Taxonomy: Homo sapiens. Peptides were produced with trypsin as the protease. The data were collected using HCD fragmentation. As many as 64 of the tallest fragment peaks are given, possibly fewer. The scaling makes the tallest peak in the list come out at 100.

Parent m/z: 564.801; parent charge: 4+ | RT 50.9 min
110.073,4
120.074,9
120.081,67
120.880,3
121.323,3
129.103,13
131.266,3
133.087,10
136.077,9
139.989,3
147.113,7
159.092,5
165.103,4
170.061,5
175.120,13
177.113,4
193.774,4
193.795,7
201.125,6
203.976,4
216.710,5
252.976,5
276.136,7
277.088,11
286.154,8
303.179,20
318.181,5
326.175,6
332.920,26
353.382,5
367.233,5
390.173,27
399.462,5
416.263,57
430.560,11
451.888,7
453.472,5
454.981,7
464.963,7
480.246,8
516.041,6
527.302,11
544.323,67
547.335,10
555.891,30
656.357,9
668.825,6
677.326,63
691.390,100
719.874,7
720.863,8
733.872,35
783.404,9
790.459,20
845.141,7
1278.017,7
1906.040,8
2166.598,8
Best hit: M[+15.9949]ELLDQKHVQDIVFQLQR (firm, 99%)
Formula: C99H162N28O30S | Intensity explained: 65% | From protein: PRKCA-binding protein (PICK1, Q9NRD5) | Residues whose order the peaks leave open: M1-E2, L4-D11
Peak annotations: 110.073: imm(H), 120.081: imm(F), 175.120: y1+, 276.136: int. FQ, 277.088: b2+, 286.154: y2-NH3+, 303.179: y2+, 326.175: b3-CH4SO+, 390.173: b3+, 416.263: y3+, 451.888: b11+++, 527.302: y4-NH3+, 544.323: y4+, 668.825: b11-NH3++, 677.326: b11++, 691.390: y5+, 733.872: b12++, 783.404: b13++, 790.459: y6+